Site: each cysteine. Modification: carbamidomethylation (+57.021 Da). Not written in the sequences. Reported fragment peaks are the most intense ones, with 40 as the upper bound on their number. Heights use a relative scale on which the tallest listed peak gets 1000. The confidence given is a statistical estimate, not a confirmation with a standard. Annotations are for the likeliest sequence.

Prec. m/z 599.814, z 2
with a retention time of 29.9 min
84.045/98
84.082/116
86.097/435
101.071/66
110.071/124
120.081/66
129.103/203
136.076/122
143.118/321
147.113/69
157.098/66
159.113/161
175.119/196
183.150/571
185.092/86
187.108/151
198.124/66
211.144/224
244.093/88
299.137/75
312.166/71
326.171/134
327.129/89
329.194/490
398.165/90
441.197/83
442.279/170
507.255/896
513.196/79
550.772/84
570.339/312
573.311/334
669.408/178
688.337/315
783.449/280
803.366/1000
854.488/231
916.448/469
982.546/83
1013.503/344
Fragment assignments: 175.12 y1+, 329.19 y3+, 442.28 y4+, 312.17 y3-NH3+, 327.13 b4-NH3+, 398.17 b5-NH3+, 84.05 imm E-H2O, 86.10 imm L/I
Assignment: TNGAANVELPGR
Certainty: fairly high
Elemental formula: C49H83N17O18; Theoretical neutral mass: 1197.6102 Da; Share of listed intensity explained: 18%; Bonds covered: 3 of 11; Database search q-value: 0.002; Neutral mass: 1197.613 Da

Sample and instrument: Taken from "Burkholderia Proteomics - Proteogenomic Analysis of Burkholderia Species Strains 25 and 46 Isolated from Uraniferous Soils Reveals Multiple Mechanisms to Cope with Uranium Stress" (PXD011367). The sample analysed here came from Burkholderia sp. H5.7(2011). The sample: strain: SRS-46; genome: SAMN08567954; material: cells; treatment: uranyl nitrate; dose: 1000 µM uranium; time: 1 day; medium: 4 M medium with 0.04% yeast extract. Digested with trypsin. Instrument | Q Exactive.